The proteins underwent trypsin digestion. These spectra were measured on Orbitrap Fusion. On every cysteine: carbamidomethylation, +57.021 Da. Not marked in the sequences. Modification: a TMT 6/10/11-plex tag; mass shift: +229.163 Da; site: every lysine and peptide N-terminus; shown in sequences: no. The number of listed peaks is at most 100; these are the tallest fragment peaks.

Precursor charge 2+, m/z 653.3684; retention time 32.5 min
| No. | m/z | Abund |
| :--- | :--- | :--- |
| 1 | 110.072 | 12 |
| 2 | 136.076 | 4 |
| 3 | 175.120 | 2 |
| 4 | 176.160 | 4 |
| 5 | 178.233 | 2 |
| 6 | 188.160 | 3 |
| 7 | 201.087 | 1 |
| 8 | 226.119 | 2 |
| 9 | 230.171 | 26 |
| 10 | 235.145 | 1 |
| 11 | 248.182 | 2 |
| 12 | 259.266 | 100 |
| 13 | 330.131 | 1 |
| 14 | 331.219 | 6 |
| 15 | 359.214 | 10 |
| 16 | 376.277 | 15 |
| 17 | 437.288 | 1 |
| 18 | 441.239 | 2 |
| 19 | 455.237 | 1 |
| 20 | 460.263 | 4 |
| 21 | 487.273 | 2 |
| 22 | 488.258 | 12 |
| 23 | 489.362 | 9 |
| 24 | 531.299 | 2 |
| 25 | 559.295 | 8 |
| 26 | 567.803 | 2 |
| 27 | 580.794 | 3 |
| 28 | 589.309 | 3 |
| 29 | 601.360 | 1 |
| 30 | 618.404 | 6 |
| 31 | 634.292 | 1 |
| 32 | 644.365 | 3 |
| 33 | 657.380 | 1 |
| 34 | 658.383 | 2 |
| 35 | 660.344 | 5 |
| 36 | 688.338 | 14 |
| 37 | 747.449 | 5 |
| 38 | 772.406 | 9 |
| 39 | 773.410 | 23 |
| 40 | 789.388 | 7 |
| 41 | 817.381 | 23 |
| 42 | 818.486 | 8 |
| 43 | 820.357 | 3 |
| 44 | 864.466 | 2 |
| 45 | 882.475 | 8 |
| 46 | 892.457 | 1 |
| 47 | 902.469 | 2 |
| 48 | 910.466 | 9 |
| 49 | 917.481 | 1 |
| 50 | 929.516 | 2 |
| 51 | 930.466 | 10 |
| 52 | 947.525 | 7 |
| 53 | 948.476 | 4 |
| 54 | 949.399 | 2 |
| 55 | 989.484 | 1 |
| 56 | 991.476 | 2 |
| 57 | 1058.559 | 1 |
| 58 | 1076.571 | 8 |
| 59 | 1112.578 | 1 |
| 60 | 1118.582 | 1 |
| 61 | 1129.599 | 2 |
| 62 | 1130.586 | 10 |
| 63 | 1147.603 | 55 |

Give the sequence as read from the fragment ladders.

The precursor ion at m/z 653.3684 carries charge 2+, so its neutral mass is 1304.722 Da.

In the y series, reading runs from the C-terminus and begins at water plus a proton (19.018):
y1 376.277: +357.259 = K(+229.16)
y2 489.362: +113.085 = L/I
y3 618.404: +129.042 = E
y4 747.449: +129.045 = E
y5 818.486: +71.037 = A
y6 947.525: +129.039 = E
What is left from the last y ion to MH+: 358.20 = E with the terminal +229.16

b ions: N-terminus first, starting mass one proton (1.007):
b1 359.214: +358.207 = E with the terminal +229.16
b2 488.258: +129.044 = E
b3 559.295: +71.037 = A
b4 688.338: +129.043 = E
b5 817.381: +129.043 = E
b6 930.466: +113.085 = L/I
Step from the final b ion to the whole peptide (MH+ - H2O): 357.25 = K(+229.16)

The peptide EEAEELK is the match, with a theoretical mass of 1304.723 Da. The masses do not tell L from I, so that choice is not read from the ladders.

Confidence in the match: almost certain, 99%
Explained peaks:
230.171: tag ion
817.381: b5
376.277: y1
688.338: b4
488.258: b2
359.214: b1
930.466: b6
489.362: y2
818.486: y5
559.295: b3
789.388: a5
947.525: y6
331.219: a1
618.404: y3
660.344: a4
747.449: y4
460.263: a2
644.365: prec-H2O++
902.469: a6
531.299: a3
929.516: y6-H2O
330.131: internal-EAE